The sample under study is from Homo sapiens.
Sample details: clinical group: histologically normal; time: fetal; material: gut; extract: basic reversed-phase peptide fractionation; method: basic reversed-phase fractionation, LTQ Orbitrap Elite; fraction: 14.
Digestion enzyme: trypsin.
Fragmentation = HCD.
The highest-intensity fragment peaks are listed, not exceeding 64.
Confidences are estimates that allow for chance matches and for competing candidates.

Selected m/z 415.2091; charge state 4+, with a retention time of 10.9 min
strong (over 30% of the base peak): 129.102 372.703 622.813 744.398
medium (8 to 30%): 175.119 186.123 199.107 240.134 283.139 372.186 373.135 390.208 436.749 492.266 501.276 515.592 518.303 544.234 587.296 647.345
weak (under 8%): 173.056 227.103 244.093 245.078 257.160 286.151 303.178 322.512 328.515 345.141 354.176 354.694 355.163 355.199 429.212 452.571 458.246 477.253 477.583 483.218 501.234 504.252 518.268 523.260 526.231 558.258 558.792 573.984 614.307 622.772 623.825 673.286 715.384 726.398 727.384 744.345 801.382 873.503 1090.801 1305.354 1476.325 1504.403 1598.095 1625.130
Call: [+42.0106]-ADGKAGDEKPEKSQR
Reliability: confident, 99%
PTMs: acetylation on the N-terminus | Monoisotopic mass: 1656.8067 Da | Precursor error: +0.3 ppm | Share of listed intensity explained: 62% | Bond coverage: 14 of 14 | Taxon: Homo sapiens
Identified fragments: 173.06 int. DG; 175.12 y1; 186.12 int. GK; 199.11 int. PE-CO; 227.10 int. PE; 244.09 int. AGD; 245.08 int. DE; 257.16 int. GKA; 286.15 y2-NH3; 303.18 y2; 355.20 int. EKP; 372.19 int. DGKA; 372.70 y6 2+; 373.14 int. AGDE; 390.21 y3; 436.75 y7 2+; 458.25 y12 3+; 477.25 y13 3+; 477.58 y13 3+ 13C; 492.27 y8-H2O 2+; 501.28 y8 2+; 515.59 y14 3+; 518.30 y4; 558.79 y9 2+; 587.30 y10 2+; 614.31 y11-NH3 2+; 622.81 y11 2+; 647.35 y5; 726.40 y6-H2O; 744.40 y6